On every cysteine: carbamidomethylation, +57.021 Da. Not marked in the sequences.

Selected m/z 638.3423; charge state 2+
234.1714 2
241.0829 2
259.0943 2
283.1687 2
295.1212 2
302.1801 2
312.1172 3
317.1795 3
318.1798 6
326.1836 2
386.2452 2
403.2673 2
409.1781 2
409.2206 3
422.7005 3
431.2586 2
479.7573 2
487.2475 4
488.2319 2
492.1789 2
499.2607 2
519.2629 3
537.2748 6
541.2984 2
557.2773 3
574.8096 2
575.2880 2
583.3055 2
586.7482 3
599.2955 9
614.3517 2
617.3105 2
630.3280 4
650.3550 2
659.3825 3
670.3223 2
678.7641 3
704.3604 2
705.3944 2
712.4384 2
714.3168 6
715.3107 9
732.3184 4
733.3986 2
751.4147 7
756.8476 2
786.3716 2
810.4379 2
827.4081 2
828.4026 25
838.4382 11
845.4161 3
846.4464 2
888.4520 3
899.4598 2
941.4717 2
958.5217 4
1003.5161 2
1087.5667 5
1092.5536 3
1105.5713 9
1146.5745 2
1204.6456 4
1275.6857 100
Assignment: AVFILDNDGRR 99%
Calculated monoisotopic mass: 1274.6731 Da | Explained intensity: 62% | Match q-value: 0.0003 | Organism: Mus musculus
Peak labels:
| m/z | ion |
|---|---|
| 318.1798 | b3 |
| 403.2673 | a4 |
| 431.2586 | b4 |
| 479.7573 | y8^2 |
| 599.2955 | y5-18 |
| 617.3105 | y5 |
| 659.3825 | b6 |
| 714.3168 | y6-18 |
| 715.3107 | y6-17 |
| 827.4081 | y7-18 |
| 828.4026 | y7-17 |
| 845.4161 | y7 |
| 888.4520 | b8 |
| 941.4717 | y8-17 |
| 958.5217 | y8 |
| 1087.5667 | y9-18 |
| 1105.5713 | y9 |
| 1204.6456 | y10 |
| 1275.6857 | precursor |

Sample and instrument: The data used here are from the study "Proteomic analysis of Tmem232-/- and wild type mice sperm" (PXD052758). Sampled organism(s): Mus musculus. The sample: material: sperm from caudal epididymis; time: 8 weeks old; multiplexed genotypes: Tmem232 knockout and wild type. Proteolysis was carried out with trypsin. The instrument in this experiment was timsTOF Pro. Note that fragments of known charge are reported as if singly charged.